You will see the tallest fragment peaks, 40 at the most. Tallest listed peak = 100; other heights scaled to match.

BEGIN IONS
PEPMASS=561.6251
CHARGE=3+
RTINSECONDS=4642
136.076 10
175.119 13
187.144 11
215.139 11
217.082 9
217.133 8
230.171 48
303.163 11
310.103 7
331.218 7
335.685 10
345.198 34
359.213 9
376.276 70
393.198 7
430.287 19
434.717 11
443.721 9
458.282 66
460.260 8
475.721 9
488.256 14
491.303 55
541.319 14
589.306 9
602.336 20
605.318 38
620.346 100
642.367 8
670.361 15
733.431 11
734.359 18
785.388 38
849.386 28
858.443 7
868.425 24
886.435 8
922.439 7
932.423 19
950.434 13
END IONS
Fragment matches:
187.144	int TI-CO
215.139	int TI
217.082	int DT
230.171	whole tag
345.198	b1
376.276	y1
430.287	a2
458.282	b2
491.303	y2
541.319	b3-CH4SO
602.336	y3-H2O
605.318	b3
620.346	y3
670.361	b4-CH4SO
733.431	y4
734.359	b4
785.388	b5-CH4SO
849.386	b5
886.435	b6-CH4SO
922.439	a6
932.423	b6-H2O
950.434	b6
Match: [TMT6plex]-DIM[Oxidation]EDTIEDK[TMT6plex] (very strong)
Mods: a TMT 6/10/11-plex tag on the N-terminus, oxidation on M3 and a TMT 6/10/11-plex tag on K10
Elemental formula: C65[13C]8H121N13[15N]2O27S
Calculated monoisotopic mass: 1681.8486 Da
Precursor error: +2.9 ppm
Intensity explained: 79%
Bonds covered: 9 of 9
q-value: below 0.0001
Taxon: Mus musculus
Measured neutral mass: 1681.853 Da
Residues the ladder does not order: none

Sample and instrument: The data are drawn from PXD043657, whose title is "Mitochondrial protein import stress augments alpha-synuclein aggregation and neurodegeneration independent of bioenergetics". The biological material was derived from Mus musculus. Conditions of this sample: material: spinal cord, Triton X-100 insoluble fraction; extract: 0.5% Triton X-100 insoluble fraction. Proteins were cut into peptides with trypsin. The measurements were made on Orbitrap Fusion Lumos.